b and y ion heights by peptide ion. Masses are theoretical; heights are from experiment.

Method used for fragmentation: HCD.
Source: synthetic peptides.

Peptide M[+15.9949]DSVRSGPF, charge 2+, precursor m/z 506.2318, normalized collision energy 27
166.086 (3) [y1] 263.070 (100) [b2] 263.139 (89) [y2] 320.160 (13) [y3] 350.102 (23) [b3]
375.166 (18) [b7^2] 407.193 (16) [y4] 423.692 (21) [b8^2] 449.170 (3) [b4] 563.294 (74) [y5]
605.271 (22) [b5] 662.362 (67) [y6] 692.303 (10) [b6] 864.421 (59) [y8]

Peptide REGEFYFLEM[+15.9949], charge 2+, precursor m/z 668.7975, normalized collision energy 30
166.053 (100) [y1] 286.151 (2) [b2] 295.096 (38) [y2] 391.677 (3) [b6^2] 408.180 (18) [y3]
465.211 (5) [b7^2] 472.215 (10) [b4] 521.753 (2) [b8^2] 555.248 (7) [y4] 619.283 (16) [b5]
718.312 (1) [y5] 782.347 (53) [b6] 929.415 (80) [b7] 1042.499 (62) [b8] 1171.542 (54) [b9]

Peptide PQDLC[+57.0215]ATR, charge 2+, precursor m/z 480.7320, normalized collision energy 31
175.119 (23) [y1] 226.119 (33) [b2] 341.146 (23) [b3] 347.204 (11) [y3] 507.234 (26) [y4]
620.318 (39) [y5] 735.345 (100) [y6] 863.404 (71) [y7]

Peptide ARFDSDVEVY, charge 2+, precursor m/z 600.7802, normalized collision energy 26
182.081 (24) [y1] 281.150 (14) [y2] 396.188 (4) [b7^2] 460.709 (10) [b8^2] 490.241 (1) [b4]
510.243 (3) [b9^2] 692.300 (13) [b6] 791.368 (19) [b7] 920.411 (100) [b8] 1019.479 (31) [b9]

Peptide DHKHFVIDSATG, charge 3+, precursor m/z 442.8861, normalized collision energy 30
177.087 (100) [y2] 253.093 (42) [b2] 259.627 (3) [b4^2] 333.161 (9) [b5^2] 381.188 (8) [b3]
382.696 (25) [b6^2] 439.238 (24) [b7^2] 496.751 (33) [b8^2] 540.267 (58) [b9^2] 575.786 (37) [b10^2]
626.309 (3) [b11^2] 665.315 (8) [b5] 764.384 (12) [b6] 877.468 (4) [b7] 992.495 (4) [b8]
1079.527 (2) [b9]

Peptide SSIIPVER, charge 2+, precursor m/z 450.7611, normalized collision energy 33
175.071 (5) [b2] 175.119 (13) [y1] 250.645 (9) [y4^2] 288.155 (9) [b3] 304.162 (2) [y2]
403.230 (3) [y3] 500.283 (100) [y4] 613.367 (28) [y5] 726.451 (11) [y6]